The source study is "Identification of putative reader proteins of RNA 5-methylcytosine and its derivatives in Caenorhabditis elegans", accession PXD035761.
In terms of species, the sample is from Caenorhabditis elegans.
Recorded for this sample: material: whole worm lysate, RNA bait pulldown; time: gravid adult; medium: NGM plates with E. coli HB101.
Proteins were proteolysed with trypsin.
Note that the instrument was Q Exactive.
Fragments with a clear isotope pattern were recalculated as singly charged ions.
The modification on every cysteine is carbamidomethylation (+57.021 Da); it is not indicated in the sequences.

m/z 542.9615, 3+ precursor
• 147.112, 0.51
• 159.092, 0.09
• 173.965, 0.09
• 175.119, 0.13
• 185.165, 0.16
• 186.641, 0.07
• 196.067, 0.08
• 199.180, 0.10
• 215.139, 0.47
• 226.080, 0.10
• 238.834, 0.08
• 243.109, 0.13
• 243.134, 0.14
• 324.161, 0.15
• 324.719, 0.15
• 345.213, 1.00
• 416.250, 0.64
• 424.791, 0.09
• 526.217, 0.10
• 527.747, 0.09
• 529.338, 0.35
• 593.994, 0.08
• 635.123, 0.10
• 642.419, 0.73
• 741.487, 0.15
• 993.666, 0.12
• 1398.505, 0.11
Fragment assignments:
y(1)	147.112
y(3)	345.213
y(4)	416.250
y(5)	529.338
y(6)	642.419
y(7)	741.487
Matches:
1) TNDGSVGPSAVIIAPTK	90%
PTMs: none; Chemical formula: C70H119N19O25; Calculated monoisotopic mass: 1625.8625 Da; Share of listed intensity explained: 56%; Cleavages seen: 6 of 16; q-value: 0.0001; Source protein: RNA helicase (C24H12.4, O17157); Species: Caenorhabditis elegans; Neutral mass: 1625.863 Da; Stretches of unproven order: T1-A10, P15-T16